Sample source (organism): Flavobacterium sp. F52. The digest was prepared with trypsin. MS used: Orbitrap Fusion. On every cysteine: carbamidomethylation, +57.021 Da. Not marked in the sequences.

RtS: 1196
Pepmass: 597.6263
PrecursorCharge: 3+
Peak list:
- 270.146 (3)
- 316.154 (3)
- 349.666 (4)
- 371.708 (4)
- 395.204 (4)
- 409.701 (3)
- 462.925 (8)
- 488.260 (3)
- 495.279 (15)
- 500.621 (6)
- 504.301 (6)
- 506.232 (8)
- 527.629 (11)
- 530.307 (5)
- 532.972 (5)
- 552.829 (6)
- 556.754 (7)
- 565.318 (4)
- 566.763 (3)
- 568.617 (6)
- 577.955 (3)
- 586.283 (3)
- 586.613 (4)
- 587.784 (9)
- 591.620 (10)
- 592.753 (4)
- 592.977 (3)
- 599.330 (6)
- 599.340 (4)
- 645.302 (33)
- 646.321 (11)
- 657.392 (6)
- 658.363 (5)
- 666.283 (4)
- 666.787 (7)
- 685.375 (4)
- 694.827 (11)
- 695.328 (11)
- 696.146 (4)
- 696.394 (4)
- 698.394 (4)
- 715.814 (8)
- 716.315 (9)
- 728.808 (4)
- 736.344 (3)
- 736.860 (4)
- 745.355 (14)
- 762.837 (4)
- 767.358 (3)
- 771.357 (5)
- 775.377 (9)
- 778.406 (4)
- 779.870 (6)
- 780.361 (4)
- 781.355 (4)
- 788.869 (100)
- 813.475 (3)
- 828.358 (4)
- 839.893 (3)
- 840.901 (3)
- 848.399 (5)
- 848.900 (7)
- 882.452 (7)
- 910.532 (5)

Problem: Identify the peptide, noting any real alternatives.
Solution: TISTVDYESHQHFVK 99%

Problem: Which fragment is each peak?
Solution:
y13(2+) 788.87
y10(2+) 645.30
y12(2+) 745.36
y11(2+) iso1 695.33
y11(2+) 694.83
precursor-18(3+) 591.62
y9(2+) 587.78
y7 882.45
y13-18(2+) 779.87
y4 530.31
y5 658.36
y13-17(2+) 780.36
y12-18(2+) 736.34